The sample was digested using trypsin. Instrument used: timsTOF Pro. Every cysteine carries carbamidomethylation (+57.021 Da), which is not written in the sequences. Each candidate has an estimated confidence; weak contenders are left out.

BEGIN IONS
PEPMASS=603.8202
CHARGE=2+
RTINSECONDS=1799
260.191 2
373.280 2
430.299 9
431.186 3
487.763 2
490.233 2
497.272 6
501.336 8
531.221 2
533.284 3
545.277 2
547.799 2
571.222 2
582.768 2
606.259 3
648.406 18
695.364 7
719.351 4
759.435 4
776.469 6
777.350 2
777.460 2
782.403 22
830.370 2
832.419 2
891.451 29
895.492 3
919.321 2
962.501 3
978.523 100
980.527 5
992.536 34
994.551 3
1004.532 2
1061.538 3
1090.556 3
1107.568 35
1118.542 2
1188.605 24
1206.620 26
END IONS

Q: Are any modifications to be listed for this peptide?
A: No.

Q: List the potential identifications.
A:
- VESDQFAGLLK | 99%

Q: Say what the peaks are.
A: 373.280 y3, 430.299 y4, 501.336 y5, 545.277 y10-H2O 2+, 648.406 y6, 759.435 y7-NH3, 776.469 y7, 777.350 b7, 978.523 y9, 1090.556 y10-NH3, 1107.568 y10

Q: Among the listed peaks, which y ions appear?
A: y3, y4, y5, y6, y7, y9 and y10.

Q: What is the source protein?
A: NADP-dependent oxidoreductase domain-containing protein (PDIGIT_LOCUS13549, A0A9W4UP73), residues 265 to 275.

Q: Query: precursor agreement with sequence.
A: The calculated m/z comes out at 603.8219, for an error of -2.8 ppm.